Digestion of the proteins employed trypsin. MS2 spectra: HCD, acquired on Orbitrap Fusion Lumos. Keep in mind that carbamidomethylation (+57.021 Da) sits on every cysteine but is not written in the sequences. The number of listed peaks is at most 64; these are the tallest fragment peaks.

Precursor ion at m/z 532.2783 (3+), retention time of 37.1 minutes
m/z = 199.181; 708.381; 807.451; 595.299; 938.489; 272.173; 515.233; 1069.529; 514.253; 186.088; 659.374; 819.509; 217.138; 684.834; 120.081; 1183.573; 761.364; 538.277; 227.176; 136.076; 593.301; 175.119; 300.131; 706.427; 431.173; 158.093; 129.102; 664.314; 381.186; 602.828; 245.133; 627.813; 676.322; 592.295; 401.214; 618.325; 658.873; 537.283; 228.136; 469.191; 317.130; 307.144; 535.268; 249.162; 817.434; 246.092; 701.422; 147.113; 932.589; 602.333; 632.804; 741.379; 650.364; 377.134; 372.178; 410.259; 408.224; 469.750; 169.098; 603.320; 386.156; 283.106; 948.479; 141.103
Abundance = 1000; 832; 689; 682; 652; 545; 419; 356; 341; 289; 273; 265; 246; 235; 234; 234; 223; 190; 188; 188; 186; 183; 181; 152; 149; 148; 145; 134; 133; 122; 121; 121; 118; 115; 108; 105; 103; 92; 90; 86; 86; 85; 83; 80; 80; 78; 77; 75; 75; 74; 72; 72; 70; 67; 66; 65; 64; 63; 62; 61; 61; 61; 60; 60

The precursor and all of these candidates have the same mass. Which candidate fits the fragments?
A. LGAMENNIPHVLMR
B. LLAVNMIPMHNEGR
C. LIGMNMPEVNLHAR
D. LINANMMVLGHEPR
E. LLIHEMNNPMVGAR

LINANMMVLGHEPR, choice D.

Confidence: 0.99
Fragment ions:
- a2, 199.181
- y6, 708.381
- y7, 807.451
- y5, 595.299
- y8, 938.489
- y2, 272.173
- y9, 1069.529
- int NA, 186.088
- y12++, 684.834
- y10, 1183.573
- y4, 538.277
- b2, 227.176
- y1, 175.119
- int NAN, 300.131
- int NANM, 431.173
- y1-NH3, 158.093
- y11++, 627.813
- y12-NH3++, 676.322
- y10++, 592.295
- y3, 401.214
- int IN, 228.136
- int ANM, 317.130
- y9++, 535.268
- int NM, 246.092
- y13++, 741.379
- int NMM, 377.134
- y8++, 469.750